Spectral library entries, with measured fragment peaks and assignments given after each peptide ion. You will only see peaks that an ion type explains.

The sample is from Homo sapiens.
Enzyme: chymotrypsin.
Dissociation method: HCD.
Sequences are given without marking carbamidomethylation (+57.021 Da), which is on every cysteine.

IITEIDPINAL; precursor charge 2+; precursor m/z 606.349
  1080.594 | 10 = b10
  1009.557 | 10 = b9
  967.511 | 7 = y9-H2O
  895.515 | 28 = b8
  877.504 | 8 = b8-H2O
  782.431 | 50 = b7
  764.421 | 18 = b7-H2O
  685.378 | 77 = b6
  667.367 | 35 = b6-H2O
  642.347 | 9 = y6
  625.321 | 14 = y6-NH3
  624.336 | 13 = y6-H2O
  570.351 | 20 = b5
  552.341 | 11 = b5-H2O
  542.356 | 7 = a5
  527.320 | 29 = y5
  510.293 | 24 = y5-NH3
  459.210 | 48 = internal-TEID
  457.267 | 57 = b4
  440.215 | 22 = internal-DPIN
  439.256 | 33 = b4-H2O
  429.272 | 10 = a4
  396.225 | 22 = internal-PINA
  344.183 | 22 = internal-ITE
  328.224 | 20 = b3
  326.172 | 19 = internal-IDP
  325.188 | 48 = internal-PIN
  317.183 | 22 = y3
  310.213 | 8 = b3-H2O
  300.156 | 14 = y3-NH3
  299.172 | 10 = y3-H2O
  231.098 | 35 = internal-TE
  227.176 | 61 = b2
  215.140 | 6 = internal-IT
  213.087 | 7 = internal-DP
  211.145 | 16 = internal-PI
  203.139 | 58 = y2
  199.181 | 100 = a2
  186.088 | 58 = internal-NA
  183.150 | 20 = internal-PI-CO
  158.093 | 36 = internal-NA-CO
  132.102 | 49 = y1
Estimated probability: 0.99

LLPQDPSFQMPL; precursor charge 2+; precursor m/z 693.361
  1159.546 | 1 = y10
  1157.567 | 5 = b10
  1140.541 | 2 = b10-NH3
  1139.556 | 1 = b10-H2O
  1129.571 | 2 = a10
  1044.484 | 3 = y9-H2O
  1026.526 | 6 = b9
  898.469 | 2 = b8
  819.412 | 2 = y7
  751.399 | 1 = b7
  704.345 | 3 = y6-H2O
  672.300 | 4 = internal-PQDPSF
  591.261 | 9 = internal-PSFQM
  525.232 | 3 = internal-PQDPS
  460.220 | 9 = internal-PSFQ
  454.231 | 2 = internal-LPQD
  360.196 | 9 = y3
  341.146 | 16 = internal-PQD
  276.135 | 2 = internal-FQ
  229.155 | 100 = y2
  227.176 | 4 = b2
  226.119 | 3 = internal-PQ
  211.145 | 1 = y2-H2O
  199.181 | 4 = a2
  132.102 | 2 = y1
Estimated probability: 0.99

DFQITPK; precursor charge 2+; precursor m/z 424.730
  586.358 | 21 = y5
  569.331 | 23 = y5-NH3
  568.347 | 8 = y5-H2O
  458.299 | 11 = y4
  440.288 | 7 = y4-H2O
  391.162 | 5 = b3
  373.152 | 2 = b3-H2O
  358.703 | 1 = y6-NH3++
  345.214 | 23 = y3
  343.199 | 5 = internal-QIT
  327.204 | 2 = y3-H2O
  325.188 | 6 = internal-QIT-H2O
  284.677 | 6 = y5-H2O++
  276.135 | 3 = internal-FQ
  263.103 | 10 = b2
  245.093 | 4 = b2-H2O
  244.166 | 60 = y2
  242.151 | 4 = internal-QI
  235.108 | 100 = a2
  226.156 | 10 = y2-H2O
  215.140 | 3 = internal-IT
  214.156 | 3 = internal-QI-CO
  199.108 | 2 = internal-TP
  197.129 | 4 = internal-IT-H2O
  171.113 | 1 = internal-TP-CO
  147.113 | 8 = y1
  130.087 | 2 = y1-NH3
  129.103 | 7 = y1-H2O
  120.081 | 23 = imm. F
  101.071 | 11 = imm. Q
Estimated probability: 0.99

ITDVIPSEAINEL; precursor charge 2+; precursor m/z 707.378
  1039.568 | 3 = b10
  985.522 | 7 = y9
  926.484 | 15 = b9
  872.437 | 86 = y8
  855.413 | 14 = y8-NH3
  854.427 | 12 = y8-H2O
  612.300 | 20 = internal-PSEAIN
  542.320 | 24 = b5
  524.309 | 4 = b5-H2O
  514.325 | 15 = a5
  498.257 | 38 = internal-PSEAI
  488.273 | 4 = y4
  470.262 | 15 = y4-H2O
  429.236 | 100 = b4
  428.215 | 6 = internal-EAIN
  427.220 | 3 = internal-IPSE
  425.241 | 5 = internal-DVIP
  411.225 | 6 = b4-H2O
  401.240 | 53 = a4
  385.173 | 42 = internal-PSEA
  375.188 | 12 = y3
  358.162 | 5 = y3-NH3
  357.178 | 10 = y3-H2O
  330.167 | 49 = b3
  328.187 | 6 = internal-DVI
  316.151 | 38 = internal-TDV
  314.135 | 11 = internal-PSE
  312.156 | 14 = b3-H2O
  296.125 | 5 = internal-PSE-H2O
  261.145 | 5 = y2
  244.093 | 25 = internal-NE
  243.134 | 22 = y2-H2O
  228.135 | 4 = internal-IN
  226.083 | 8 = internal-NE-H2O
  217.082 | 4 = internal-TD
  216.098 | 7 = internal-NE-CO
  215.139 | 16 = b2
  215.103 | 4 = internal-DV
  213.160 | 5 = internal-VI
  197.129 | 6 = b2-H2O
  187.144 | 8 = a2
  187.108 | 6 = internal-DV-CO
  185.092 | 4 = internal-PS
  132.102 | 7 = y1
Estimated probability: 0.99